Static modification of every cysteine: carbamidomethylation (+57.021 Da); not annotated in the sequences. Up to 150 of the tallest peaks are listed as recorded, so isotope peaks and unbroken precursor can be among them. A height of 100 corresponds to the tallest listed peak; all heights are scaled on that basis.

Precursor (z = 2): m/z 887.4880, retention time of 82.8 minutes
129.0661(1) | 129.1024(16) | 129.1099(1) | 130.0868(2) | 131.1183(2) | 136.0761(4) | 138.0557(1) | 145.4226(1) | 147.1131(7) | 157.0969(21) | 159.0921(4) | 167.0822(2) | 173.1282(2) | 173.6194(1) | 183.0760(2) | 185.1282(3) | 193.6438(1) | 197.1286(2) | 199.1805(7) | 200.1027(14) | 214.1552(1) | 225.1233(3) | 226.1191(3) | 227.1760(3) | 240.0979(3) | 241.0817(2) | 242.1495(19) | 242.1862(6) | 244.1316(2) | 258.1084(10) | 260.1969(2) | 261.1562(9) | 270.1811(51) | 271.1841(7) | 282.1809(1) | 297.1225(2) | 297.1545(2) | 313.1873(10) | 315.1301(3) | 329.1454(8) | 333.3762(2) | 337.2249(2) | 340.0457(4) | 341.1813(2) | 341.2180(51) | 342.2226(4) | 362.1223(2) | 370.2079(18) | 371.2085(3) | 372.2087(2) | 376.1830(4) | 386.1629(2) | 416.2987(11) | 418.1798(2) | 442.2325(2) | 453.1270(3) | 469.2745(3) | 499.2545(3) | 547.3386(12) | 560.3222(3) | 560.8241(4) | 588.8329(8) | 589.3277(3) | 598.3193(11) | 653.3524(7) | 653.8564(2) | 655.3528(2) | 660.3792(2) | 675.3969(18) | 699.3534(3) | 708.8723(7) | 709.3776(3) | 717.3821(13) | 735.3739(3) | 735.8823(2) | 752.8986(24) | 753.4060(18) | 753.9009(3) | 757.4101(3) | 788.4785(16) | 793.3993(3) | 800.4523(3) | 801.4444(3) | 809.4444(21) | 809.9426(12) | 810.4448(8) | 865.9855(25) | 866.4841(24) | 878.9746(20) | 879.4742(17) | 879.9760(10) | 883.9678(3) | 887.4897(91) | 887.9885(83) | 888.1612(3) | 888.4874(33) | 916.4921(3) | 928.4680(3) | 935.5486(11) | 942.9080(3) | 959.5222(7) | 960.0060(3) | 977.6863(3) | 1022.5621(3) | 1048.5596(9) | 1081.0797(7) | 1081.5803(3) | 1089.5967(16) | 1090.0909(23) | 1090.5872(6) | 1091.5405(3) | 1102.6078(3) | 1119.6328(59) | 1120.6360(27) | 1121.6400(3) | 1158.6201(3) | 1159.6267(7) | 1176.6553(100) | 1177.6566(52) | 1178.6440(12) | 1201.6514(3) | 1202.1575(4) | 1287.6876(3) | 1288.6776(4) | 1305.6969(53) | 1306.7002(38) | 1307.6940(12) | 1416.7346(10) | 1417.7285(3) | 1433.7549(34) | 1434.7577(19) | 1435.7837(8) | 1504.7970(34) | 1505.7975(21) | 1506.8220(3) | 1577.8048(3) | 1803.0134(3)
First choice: [Carbamyl]-LIAQEGPSFLQMRIK (confidence 99%)
Chemical formula: C79H132N22O22S; Precursor error: +0.4 ppm; Backbone bonds with an ion: 13 of 14; Taxon: Homo sapiens; Residues the ladder does not order: P7-S8
Peak identities: a1 (129.1024), y1-NH3 (130.0868), y1 (147.1131), b1 (157.0969), internal IA (185.1282), internal AQ (200.1027), internal LQ-CO (214.1552), internal QE-H2O (240.0979), internal LQ (242.1495), a2 (242.1862), internal QE (258.1084), y2 (260.1969), b2 (270.1811), b2 iso1 (271.1841), internal IAQ (313.1873), internal QEG (315.1301), internal AQE (329.1454), b3 (341.2180), b3 iso1 (342.2226), y3 (416.2987), internal IAQE (442.2325), b4 (469.2745), y4 (547.3386), y9²⁺ (560.3222), y10²⁺ (588.8329), b5 (598.3193), y11²⁺ (653.3524), y11²⁺ iso1 (653.8564), y5 (675.3969), y12-NH3²⁺ (708.8723), y12-NH3²⁺ iso1 (709.3776), y12²⁺ (717.3821), b7-NH3 (735.3739), y13²⁺ (752.8986), y13²⁺ iso1 (753.4060), y13²⁺ iso2 (753.9009), y6 (788.4785), y14²⁺ (809.4444), y14²⁺ iso1 (809.9426), y14²⁺ iso2 (810.4448), precursor-NH3²⁺ (878.9746), precursor-NH3²⁺ iso1 (879.4742), precursor-NH3²⁺ iso2 (879.9760), precursor²⁺ (887.4897), precursor²⁺ iso1 (887.9885), precursor²⁺ iso2 (888.4874), y7 (935.5486), y9-NH3 (1102.6078), y9 (1119.6328), y9 iso1 (1120.6360), y9 iso2 (1121.6400), y10-NH3 (1159.6267), y10 (1176.6553), y10 iso1 (1177.6566), y11-H2O (1287.6876), y11-NH3 (1288.6776), y11 (1305.6969), y11 iso1 (1306.7002), y11 iso2 (1307.6940), y12-NH3 (1416.7346), y12-NH3 iso1 (1417.7285), y12 (1433.7549), y12 iso1 (1434.7577), y13 (1504.7970), y13 iso1 (1505.7975)

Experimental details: The material is from Homo sapiens. Proteins were proteolysed with trypsin. Fragmentation by HCD.